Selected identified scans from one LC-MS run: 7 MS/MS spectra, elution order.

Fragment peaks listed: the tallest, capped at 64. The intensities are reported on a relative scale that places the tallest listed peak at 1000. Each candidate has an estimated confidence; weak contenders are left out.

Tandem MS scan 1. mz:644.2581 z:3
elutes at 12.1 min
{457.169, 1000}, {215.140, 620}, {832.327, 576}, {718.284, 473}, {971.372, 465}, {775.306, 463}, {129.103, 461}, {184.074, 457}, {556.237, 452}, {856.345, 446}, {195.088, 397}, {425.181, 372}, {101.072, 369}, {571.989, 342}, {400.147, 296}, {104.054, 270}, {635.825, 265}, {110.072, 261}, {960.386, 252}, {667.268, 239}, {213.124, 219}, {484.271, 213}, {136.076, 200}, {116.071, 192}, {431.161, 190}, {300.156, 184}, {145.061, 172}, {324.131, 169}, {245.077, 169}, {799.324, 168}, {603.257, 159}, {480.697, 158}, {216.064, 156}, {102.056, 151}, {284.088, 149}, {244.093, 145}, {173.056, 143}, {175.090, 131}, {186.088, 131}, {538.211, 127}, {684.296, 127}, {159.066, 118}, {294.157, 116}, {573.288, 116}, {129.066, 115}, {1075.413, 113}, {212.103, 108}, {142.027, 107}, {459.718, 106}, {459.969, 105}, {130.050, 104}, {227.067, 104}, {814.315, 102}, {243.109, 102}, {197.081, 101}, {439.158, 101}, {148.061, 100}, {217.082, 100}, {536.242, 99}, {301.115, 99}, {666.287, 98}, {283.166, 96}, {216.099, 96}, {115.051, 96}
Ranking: {"MARDEDGGQDGDQVGHED": "99%"}
Fragment ions: 101.072 [immonium Q], 102.056 [immonium E], 104.054 [immonium M], 110.072 [immonium H], 115.051 [int. GG], 145.061 [int. DG-CO], 173.056 [int. DG], 175.090 [a(2)], 186.088 [int. GQ], 195.088 [int. GH], 216.099 [int. QD-CO], 243.109 [int. GGQ], 244.093 [int. QD], 245.077 [y(2)-H2O], 294.157 [int. VGH], 301.115 [int. GQD], 324.131 [int. GHE], 400.147 [y(3)], 439.158 [y(4)-H2O], 457.169 [y(4)], 480.697 [b(9)^2], 538.211 [b(10)^2], 556.237 [y(5)], 603.257 [b(5)], 666.287 [y(6)-H2O], 667.268 [y(6)-NH3], 684.296 [y(6)], 718.284 [b(6)], 775.306 [b(7)], 799.324 [y(7)], 814.315 [b(8)-H2O], 832.327 [b(8)], 856.345 [y(8)], 960.386 [b(9)], 971.372 [y(9)], 1075.413 [b(10)]

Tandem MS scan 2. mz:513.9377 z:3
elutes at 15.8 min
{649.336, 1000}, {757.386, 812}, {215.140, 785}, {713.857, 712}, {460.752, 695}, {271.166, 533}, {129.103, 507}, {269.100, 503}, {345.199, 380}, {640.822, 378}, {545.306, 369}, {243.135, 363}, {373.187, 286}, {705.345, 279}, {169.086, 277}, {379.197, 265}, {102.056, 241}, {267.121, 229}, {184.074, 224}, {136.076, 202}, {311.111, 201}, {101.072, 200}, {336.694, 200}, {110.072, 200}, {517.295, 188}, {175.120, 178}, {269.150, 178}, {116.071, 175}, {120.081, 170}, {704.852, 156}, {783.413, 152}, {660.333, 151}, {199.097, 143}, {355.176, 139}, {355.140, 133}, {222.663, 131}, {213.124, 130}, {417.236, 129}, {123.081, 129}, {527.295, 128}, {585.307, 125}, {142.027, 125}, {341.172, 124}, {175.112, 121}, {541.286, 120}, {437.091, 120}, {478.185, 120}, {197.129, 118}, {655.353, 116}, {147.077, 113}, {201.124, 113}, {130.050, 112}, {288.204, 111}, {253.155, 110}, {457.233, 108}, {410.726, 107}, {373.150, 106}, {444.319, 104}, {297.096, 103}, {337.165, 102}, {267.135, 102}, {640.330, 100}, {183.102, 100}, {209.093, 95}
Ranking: {"LEQRQQPDEQLR": "99%"}
Fragment ions: 101.072 [immonium Q], 102.056 [immonium E], 175.120 [y(1)], 215.140 [a(2)], 243.135 [b(2)], 288.204 [y(2)], 379.197 [y(6)^2], 527.295 [b(4)], 541.286 [int. QRQQ], 545.306 [y(4)], 585.307 [y(9)^2], 640.330 [y(10)-H2O^2], 640.822 [y(10)-NH3^2], 649.336 [y(10)^2], 655.353 [b(5)], 660.333 [y(5)], 704.852 [y(11)-H2O^2], 705.345 [y(11)-NH3^2], 713.857 [y(11)^2], 757.386 [y(6)], 783.413 [b(6)]

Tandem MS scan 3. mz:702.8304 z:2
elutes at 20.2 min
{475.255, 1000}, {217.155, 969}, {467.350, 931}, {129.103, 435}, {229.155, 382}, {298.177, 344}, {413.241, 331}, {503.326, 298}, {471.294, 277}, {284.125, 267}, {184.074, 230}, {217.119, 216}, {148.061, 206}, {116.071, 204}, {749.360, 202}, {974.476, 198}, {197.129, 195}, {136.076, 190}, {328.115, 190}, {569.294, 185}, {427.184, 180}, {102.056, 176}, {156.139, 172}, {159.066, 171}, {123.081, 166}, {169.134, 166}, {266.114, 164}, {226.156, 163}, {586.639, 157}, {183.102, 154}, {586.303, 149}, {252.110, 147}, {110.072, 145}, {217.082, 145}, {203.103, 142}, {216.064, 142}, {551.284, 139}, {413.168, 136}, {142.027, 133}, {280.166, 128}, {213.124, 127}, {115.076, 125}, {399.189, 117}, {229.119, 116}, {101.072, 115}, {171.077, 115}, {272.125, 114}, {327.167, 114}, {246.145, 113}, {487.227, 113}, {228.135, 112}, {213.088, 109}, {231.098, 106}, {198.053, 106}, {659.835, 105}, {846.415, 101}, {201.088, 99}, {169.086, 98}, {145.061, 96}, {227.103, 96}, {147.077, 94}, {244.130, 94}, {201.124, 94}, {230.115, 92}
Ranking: {"(ac)-ASTEGANNM(ox)PKQV": "90%"}
Fragment ions: 101.072 [immonium Q], 102.056 [immonium E], 201.088 [b(2)], 228.135 [y(2)-H2O], 229.119 [y(2)-NH3], 246.145 [y(2)], 284.125 [b(3)-H2O], 413.168 [b(4)-H2O], 471.294 [y(4)], 846.415 [y(7)], 974.476 [y(9)]

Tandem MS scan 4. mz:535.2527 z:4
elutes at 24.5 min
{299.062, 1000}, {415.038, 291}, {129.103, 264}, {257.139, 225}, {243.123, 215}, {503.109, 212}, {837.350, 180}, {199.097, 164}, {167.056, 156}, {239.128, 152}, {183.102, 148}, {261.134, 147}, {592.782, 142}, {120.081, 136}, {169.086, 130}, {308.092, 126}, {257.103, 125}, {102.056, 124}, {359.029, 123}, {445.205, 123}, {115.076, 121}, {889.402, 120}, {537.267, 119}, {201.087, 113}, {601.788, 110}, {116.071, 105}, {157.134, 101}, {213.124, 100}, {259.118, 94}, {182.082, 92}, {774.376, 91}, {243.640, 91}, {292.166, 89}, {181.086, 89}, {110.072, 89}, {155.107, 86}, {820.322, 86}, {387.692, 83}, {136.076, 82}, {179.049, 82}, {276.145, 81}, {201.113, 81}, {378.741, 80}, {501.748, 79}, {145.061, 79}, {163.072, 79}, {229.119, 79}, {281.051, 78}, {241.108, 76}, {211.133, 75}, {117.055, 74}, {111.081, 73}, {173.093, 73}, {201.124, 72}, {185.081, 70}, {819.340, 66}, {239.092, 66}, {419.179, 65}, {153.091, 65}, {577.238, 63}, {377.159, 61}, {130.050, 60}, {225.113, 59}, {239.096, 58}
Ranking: {"QQHAEADGVEALDSTSHAKSG": "90%"}
Fragment ions: 102.056 [immonium E], 110.072 [immonium H], 145.061 [y(2)-H2O], 163.072 [y(2)], 173.093 [y(4)-NH3^2], 377.159 [b(3)-NH3], 387.692 [y(8)^2], 419.179 [b(8)^2], 445.205 [y(9)^2], 501.748 [y(10)^2], 537.267 [y(11)^2], 577.238 [b(5)-NH3], 592.782 [y(12)-H2O^2], 601.788 [y(12)^2], 774.376 [y(8)], 819.340 [b(8)-H2O], 820.322 [b(8)-NH3], 837.350 [b(8)], 889.402 [y(9)]

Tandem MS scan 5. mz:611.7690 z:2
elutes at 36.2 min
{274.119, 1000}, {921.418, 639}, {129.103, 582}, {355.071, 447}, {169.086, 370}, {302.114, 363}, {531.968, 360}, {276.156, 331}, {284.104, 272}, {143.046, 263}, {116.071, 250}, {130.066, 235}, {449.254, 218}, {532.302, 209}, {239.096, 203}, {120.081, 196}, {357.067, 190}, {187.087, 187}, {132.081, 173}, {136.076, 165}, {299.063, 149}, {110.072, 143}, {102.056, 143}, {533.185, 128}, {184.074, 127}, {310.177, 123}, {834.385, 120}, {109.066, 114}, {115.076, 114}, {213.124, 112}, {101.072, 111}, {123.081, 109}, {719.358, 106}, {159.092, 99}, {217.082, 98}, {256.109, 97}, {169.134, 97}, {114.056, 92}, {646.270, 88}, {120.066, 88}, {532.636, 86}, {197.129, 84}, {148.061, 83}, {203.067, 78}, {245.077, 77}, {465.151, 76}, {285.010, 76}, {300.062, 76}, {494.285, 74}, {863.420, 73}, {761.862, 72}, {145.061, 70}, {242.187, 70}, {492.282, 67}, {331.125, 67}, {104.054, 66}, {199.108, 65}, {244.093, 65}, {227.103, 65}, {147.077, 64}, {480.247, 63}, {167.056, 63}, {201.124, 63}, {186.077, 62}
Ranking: {"DWSDSDQIKE": "99%"}
Fragment ions: 101.072 [immonium Q], 102.056 [immonium E], 148.061 [y(1)], 159.092 [immonium W], 274.119 [a(2)], 276.156 [y(2)], 284.104 [b(2)-H2O], 302.114 [b(2)], 331.125 [int. SDQ], 719.358 [y(6)], 834.385 [y(7)], 921.418 [y(8)]

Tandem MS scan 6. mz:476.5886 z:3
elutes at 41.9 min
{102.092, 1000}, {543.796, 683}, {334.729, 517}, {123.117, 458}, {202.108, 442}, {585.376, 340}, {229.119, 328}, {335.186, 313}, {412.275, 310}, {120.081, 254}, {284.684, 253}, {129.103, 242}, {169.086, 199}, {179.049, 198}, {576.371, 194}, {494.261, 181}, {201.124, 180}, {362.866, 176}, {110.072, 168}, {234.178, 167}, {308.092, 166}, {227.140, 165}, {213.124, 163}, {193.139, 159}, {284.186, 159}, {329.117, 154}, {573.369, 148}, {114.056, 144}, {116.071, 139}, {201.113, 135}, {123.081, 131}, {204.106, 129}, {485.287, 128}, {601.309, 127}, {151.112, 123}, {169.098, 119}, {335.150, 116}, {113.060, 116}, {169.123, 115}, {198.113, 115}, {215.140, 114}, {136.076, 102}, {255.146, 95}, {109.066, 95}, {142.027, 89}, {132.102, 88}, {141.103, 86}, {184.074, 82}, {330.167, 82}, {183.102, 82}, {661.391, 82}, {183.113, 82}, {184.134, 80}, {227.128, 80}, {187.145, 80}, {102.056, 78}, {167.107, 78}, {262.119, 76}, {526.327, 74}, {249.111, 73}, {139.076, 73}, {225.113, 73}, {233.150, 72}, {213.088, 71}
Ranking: {"(ac)-ALDPAEQHLRHV": "90%"}
Fragment ions: 102.056 [immonium E], 110.072 [immonium H], 114.056 [b(1)], 227.140 [b(2)], 255.146 [y(2)], 362.866 [y(9)^3], 543.796 [y(9)^2], 601.309 [y(10)^2], 661.391 [y(5)]

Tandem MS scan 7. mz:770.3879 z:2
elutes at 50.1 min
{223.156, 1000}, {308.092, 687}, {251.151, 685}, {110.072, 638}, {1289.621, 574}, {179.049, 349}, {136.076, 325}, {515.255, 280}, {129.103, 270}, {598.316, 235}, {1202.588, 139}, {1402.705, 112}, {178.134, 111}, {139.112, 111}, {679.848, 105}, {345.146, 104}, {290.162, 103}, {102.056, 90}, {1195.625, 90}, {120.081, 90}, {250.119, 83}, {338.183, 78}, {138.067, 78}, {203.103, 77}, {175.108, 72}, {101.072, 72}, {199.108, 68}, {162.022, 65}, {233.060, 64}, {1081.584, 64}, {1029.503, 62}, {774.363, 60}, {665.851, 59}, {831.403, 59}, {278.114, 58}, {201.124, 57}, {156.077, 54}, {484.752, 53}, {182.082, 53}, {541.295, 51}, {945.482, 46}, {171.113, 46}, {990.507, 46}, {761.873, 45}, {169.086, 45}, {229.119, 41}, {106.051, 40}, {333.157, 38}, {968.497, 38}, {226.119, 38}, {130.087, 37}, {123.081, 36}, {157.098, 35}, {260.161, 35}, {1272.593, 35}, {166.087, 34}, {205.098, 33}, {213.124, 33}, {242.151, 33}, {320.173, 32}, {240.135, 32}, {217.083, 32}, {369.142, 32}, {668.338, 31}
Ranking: {"HISPDRVYINYY": "99%"}
Fragment ions: 110.072 [immonium H], 136.076 [immonium Y], 182.082 [y(1)], 201.124 [int. IS], 223.156 [a(2)], 250.119 [int. NY-CO], 251.151 [b(2)], 278.114 [int. NY], 320.173 [b(3)-H2O], 338.183 [b(3)], 345.146 [y(2)], 484.752 [b(8)^2], 541.295 [b(9)^2], 598.316 [b(10)^2], 679.848 [b(11)^2], 761.873 [parent-NH3^2], 968.497 [b(8)], 990.507 [y(7)], 1081.584 [b(9)], 1195.625 [b(10)], 1202.588 [y(9)], 1272.593 [y(10)-NH3], 1289.621 [y(10)], 1402.705 [y(11)]

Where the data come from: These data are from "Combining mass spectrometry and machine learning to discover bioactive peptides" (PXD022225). Biological source: Mus musculus. Conditions of this sample: material: brain; strain: C57BL/KS; genotype: Lepr db/+; health: lean control; time: age 15 weeks. Enzyme: none (no digestion step). Note that fragmentation was by HCD.